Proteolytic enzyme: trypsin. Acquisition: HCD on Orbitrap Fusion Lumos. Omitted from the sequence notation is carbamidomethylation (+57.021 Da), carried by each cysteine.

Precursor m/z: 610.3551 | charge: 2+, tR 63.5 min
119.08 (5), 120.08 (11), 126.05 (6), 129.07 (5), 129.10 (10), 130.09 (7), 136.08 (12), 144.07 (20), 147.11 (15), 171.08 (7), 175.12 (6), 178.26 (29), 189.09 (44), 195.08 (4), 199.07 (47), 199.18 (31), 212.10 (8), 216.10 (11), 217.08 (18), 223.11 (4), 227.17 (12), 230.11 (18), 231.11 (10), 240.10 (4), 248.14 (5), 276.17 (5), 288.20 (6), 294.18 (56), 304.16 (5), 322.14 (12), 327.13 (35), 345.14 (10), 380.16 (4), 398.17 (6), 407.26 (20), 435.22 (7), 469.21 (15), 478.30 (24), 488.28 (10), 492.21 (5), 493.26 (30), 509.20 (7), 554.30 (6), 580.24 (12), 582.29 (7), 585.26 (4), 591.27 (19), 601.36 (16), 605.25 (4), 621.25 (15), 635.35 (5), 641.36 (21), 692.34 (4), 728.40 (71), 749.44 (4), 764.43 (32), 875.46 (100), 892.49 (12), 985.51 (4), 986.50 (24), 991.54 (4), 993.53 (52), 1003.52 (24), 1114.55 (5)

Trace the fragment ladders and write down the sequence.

The precursor appears at m/z 610.3551 with charge 2+; its neutral mass is 1218.696 Da.

y series read C-terminus first; origin at water plus a proton (19.018):
y1 175.12: +156.10 = R
y2 288.20: +113.08 = L/I
y4 488.28: +200.08 = perhaps A + E (order unknown)
y5 601.36: +113.08 = L/I
y6 764.43: +163.07 = Y
y7 892.49: +128.06 = Q
y8 993.53: +101.04 = T
MH+ minus the last y ion: 226.17 = perhaps L/I + L/I

Putting the steps together: (226.17 Da)TQYL(200.08 Da)LR. This is not a full sequence. L stands for leucine or isoleucine, which have the same mass.

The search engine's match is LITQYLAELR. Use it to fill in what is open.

226.17: LI, 226.168 by calculation
200.08: AE, 200.080 by calculation
Calculated mass 1218.697 Da; observed 1218.696 Da.

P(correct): 99%
Assigned peaks: y1+ +R (175.12); y2+ +L (288.20); y4+ +AE (488.28); y5+ +L (601.36); y6+ +Y (764.43); y7+ +Q (892.49); y8+ +T (993.53); b2+ +LI (227.17); y7-NH3+ (875.46); a2+ (199.18); Imm-Y (136.08)
Likely co-fragmented peptide: DTQFSYAIFK (2+, m/z 610.30): y1+ (147.11); b2+ (217.08); y2+ (294.18); b3+ (345.14); y3+ (407.26); y4+ (478.30); b4+ (492.21); y5+ (641.36); y6+ (728.40); y8+ (1003.52)